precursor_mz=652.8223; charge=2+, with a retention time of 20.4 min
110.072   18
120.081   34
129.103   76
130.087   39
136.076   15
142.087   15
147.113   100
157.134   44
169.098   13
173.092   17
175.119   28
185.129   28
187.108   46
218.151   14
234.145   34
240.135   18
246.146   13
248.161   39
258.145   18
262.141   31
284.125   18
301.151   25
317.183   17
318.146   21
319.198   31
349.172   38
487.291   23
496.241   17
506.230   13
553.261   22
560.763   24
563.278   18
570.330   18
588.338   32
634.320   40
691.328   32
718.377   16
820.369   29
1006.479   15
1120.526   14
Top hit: ALNK[Carboxymethyl]EGGEDVSK, favoured, 75%
Neutral mass: 1303.630 Da
Peak identities: 129.10: y1-H2O+; 130.09: y1-NH3+; 147.11: y1+; 157.13: a2+; 185.13: b2+; 234.15: y2+; 560.76: y10++; 691.33: y7+; 820.37: y8+; 1006.48: y9+; 1120.53: y10+

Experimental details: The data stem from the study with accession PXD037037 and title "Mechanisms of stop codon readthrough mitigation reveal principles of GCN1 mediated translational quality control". Species in the dataset: Caenorhabditis elegans and Homo sapiens. Protease used: trypsin. Instrument = Q Exactive HF; fragmentation = HCD.